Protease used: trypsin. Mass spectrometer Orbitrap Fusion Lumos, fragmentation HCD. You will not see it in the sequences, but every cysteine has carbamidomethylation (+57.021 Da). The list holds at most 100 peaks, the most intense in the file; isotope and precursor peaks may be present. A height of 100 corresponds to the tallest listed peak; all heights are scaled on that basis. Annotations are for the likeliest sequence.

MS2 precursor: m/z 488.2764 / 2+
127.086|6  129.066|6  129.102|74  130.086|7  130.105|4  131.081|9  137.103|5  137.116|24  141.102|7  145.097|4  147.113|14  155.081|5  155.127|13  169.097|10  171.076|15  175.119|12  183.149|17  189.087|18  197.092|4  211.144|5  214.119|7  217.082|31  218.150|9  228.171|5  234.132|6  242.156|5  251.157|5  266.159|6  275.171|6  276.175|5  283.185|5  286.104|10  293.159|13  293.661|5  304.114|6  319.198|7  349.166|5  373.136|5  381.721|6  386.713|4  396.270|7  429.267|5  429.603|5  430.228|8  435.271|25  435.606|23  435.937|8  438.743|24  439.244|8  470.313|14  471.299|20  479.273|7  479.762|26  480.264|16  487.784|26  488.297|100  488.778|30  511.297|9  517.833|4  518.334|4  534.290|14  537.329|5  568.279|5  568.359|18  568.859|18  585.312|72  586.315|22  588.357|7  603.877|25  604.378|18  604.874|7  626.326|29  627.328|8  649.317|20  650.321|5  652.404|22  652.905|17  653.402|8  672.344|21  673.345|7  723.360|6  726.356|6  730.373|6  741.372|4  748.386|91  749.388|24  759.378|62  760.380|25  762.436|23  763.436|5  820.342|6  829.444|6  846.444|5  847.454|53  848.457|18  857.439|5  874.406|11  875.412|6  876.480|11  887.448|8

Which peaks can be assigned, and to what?
748.386 [y7], 129.102 [y1-H2O], 847.454 [y8], 479.762 [prec-NH3++], 749.388 [y7 13C], 649.317 [y6], 848.457 [y8 13C], 480.264 [prec-NH3++ 13C], 534.290 [y5], 147.113 [y1], 218.150 [y2], 130.086 [y1-NH3], 319.198 [y3], 479.273 [prec-H2O++], 829.444 [b8], 730.373 [y7-H2O], 650.321 [y6 13C], 228.171 [b2], 211.144 [b2-NH3], 741.372 [b7-NH3], 130.105 [y1-H2O 13C]

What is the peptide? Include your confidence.
1. KVVDNTTAK (99%)

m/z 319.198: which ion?
Ion y3 is the peak at m/z 319.198: the last 3 residues (TAK), charge 1+.